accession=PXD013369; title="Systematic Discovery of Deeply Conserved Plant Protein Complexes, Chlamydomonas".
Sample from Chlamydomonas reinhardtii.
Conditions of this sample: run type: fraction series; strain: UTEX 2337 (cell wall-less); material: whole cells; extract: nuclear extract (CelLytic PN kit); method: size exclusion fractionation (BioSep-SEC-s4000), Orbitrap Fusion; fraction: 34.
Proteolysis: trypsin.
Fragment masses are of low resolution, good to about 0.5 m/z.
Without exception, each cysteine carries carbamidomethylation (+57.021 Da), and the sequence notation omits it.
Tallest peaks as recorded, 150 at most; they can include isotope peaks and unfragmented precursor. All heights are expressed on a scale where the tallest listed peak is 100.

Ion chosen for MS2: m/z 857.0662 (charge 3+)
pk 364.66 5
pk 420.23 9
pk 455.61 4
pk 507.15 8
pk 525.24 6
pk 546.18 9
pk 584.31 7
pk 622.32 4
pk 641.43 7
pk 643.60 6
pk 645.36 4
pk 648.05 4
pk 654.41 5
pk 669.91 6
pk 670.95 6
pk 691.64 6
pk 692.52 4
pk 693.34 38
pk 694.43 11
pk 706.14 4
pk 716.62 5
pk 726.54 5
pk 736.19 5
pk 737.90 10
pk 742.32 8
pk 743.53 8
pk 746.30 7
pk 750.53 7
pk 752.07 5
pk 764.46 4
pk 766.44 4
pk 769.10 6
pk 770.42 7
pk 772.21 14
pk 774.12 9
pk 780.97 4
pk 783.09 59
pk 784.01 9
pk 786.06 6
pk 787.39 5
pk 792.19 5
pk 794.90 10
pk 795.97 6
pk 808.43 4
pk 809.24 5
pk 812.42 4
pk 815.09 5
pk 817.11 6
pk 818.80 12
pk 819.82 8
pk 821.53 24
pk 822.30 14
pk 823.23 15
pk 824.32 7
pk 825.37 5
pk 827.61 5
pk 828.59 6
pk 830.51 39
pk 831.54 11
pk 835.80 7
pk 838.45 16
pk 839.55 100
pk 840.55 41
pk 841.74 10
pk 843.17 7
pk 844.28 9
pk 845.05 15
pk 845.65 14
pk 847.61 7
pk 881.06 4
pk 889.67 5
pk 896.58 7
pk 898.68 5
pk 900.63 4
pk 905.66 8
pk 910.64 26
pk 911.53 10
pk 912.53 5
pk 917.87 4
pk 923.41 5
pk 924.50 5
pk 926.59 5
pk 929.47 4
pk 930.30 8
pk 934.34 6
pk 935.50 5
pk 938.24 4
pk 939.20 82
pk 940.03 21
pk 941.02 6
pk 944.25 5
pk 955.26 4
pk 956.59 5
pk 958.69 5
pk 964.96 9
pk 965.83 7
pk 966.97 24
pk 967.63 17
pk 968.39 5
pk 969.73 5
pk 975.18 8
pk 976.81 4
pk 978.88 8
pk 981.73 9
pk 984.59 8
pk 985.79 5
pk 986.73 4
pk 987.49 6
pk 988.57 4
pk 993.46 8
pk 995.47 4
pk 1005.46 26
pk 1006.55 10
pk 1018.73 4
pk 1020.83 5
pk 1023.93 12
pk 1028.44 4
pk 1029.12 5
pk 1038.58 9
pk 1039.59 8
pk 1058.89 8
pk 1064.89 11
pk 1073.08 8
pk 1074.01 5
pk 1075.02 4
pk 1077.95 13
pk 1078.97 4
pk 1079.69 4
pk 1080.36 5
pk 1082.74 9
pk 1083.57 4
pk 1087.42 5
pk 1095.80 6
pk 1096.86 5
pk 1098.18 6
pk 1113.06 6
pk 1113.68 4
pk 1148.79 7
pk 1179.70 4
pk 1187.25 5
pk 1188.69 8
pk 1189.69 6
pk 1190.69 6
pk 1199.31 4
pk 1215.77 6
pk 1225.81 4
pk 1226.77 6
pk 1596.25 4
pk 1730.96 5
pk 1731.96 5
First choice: GGSHDPAAPGSAPGGEEGGAAPTGPAAAVR
Estimated confidence: 0.99
PTMs: none
Chemical formula: C106H165N35O40
Backbone bonds with an ion: 14 of 29
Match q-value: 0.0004
Protein: Uncharacterized protein (CHLRE_06g290250v5, A0A2K3DQ88)
Position in protein: 325-354
Taxon: Chlamydomonas reinhardtii
Measured neutral mass: 2568.177 Da
Order not shown by the fragments: G2-A7, P9-S11, P13-E17, P25-A26, A27-R30
Assignments:
420.23: y9²⁺
584.31: y6
622.32: b7
641.43: y7
693.34: b8
694.43: b8 13C
737.90: b17²⁺
742.32: y8
774.12: y18-H2O²⁺
783.09: y18²⁺
794.90: b19²⁺
818.80: y19²⁺
821.53: y9-H2O or b20-H2O²⁺
830.51: b20²⁺
838.45: y29³⁺
839.55: y9
840.55: y9 13C
910.64: y10
911.53: y10 13C
934.34: b11
939.20: y22²⁺
964.96: b23²⁺
981.73: y11
984.59: b24-H2O²⁺
993.46: b24²⁺
1005.46: b12
1006.55: b12 13C
1038.58: y12
1077.95: b26²⁺